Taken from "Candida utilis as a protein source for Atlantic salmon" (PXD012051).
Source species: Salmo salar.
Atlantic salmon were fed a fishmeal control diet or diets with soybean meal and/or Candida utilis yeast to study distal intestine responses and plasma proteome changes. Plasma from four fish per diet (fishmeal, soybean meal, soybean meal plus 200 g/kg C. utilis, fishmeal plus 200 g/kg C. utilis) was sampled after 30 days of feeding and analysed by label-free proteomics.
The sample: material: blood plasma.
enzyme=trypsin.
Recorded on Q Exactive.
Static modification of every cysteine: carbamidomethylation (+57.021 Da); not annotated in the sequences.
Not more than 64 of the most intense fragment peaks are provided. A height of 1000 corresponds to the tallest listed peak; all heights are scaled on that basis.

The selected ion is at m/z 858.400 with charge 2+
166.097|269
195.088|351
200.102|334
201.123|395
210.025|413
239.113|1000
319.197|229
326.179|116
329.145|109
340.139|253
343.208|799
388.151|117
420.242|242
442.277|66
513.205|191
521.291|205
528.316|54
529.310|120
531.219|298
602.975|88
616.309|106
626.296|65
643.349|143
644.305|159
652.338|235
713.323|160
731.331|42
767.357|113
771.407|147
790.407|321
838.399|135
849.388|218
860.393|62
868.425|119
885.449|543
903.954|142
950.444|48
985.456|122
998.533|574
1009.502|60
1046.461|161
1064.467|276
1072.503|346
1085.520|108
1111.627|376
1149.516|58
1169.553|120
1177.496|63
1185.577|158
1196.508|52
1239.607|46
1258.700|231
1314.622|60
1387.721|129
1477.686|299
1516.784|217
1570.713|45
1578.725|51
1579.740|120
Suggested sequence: HTYEISFADMTTTAK [99%]
Modified residues: none; Monoisotopic mass: 1714.7872 Da; Explained intensity: 45%; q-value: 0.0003; Precursor neutral mass: 1714.785 Da
Annotation: 201.123 -> y2-NH3, 239.113 -> b2, 319.197 -> y3, 420.242 -> y4, 513.205 -> b4-H2O, 521.291 -> y5, 531.219 -> b4, 616.309 -> a5, 626.296 -> b5-H2O, 644.305 -> b5, 652.338 -> y6, 713.323 -> b6-H2O, 731.331 -> b6, 767.357 -> y7, 838.399 -> y8, 849.388 -> p-H2O++, 860.393 -> b7-H2O, 985.456 -> y9, 1046.461 -> b9-H2O, 1064.467 -> b9, 1072.503 -> y10, 1177.496 -> b10-H2O, 1185.577 -> y11, 1314.622 -> y12, 1477.686 -> y13, 1578.725 -> y14
Probably co-isolated: AQEEFLLNQNSVPAR, 2+, precursor 858.44. Ions: 200.102 -> b2, 329.145 -> b3, 343.208 -> y3, 442.277 -> y4, 529.310 -> y5, 643.349 -> y6, 771.407 -> y7, 885.449 -> y8, 998.533 -> y9, 1387.721 -> y12